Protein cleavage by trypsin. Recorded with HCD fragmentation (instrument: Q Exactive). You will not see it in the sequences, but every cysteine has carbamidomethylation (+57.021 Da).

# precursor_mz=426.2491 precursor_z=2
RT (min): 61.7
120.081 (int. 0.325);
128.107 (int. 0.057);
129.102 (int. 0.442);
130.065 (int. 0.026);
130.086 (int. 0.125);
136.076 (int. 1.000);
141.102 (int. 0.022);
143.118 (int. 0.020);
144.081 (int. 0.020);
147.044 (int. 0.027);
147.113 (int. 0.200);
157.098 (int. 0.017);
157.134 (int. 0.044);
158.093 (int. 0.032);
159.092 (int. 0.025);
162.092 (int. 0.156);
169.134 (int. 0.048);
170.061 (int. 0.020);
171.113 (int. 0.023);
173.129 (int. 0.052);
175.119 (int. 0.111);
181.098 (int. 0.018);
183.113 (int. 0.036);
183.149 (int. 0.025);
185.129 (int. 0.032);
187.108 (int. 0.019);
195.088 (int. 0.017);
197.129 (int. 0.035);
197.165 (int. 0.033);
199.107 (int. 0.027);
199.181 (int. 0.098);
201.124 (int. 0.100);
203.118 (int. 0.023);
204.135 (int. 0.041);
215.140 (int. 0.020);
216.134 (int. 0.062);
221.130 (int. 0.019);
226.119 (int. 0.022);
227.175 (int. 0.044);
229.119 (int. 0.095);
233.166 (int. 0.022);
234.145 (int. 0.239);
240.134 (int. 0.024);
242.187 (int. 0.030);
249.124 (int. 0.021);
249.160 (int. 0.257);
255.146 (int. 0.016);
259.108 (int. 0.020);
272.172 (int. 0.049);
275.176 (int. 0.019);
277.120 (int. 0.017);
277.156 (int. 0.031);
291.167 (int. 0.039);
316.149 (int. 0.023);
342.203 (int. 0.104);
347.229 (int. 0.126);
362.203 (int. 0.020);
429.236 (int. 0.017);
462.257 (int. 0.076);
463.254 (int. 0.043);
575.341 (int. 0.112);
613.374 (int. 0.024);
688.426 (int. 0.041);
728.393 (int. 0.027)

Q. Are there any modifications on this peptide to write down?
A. No reportable modification.

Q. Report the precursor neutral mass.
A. That works out to 850.484 Da: (m/z − 1.00728) × 2.

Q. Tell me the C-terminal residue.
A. The residue is lysine (K).

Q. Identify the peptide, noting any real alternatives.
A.
1. YLLDLSK (99%)

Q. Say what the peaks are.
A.
  147.113 y1
  234.145 y2
  347.229 y3
  462.257 y4
  575.341 y5
  688.426 y6
  277.156 b2
  129.102 y1-H2O
  130.086 y1-NH3
  216.134 y2-H2O
  249.160 a2
  173.129 internal-LS-CO
  183.113 internal-LS-H2O
  199.181 internal-LL-CO
  201.124 internal-LS
  227.175 internal-LL
  229.119 internal-LD
  316.149 internal-DLS
  342.203 internal-LLD
  429.236 internal-LDLS
  136.076 imm. Y

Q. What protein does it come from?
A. Ornithine carbamoyltransferase, catabolic (arcB, Q73P70), residues 31 to 37.

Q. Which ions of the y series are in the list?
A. y1, y2, y3, y4, y5 and y6.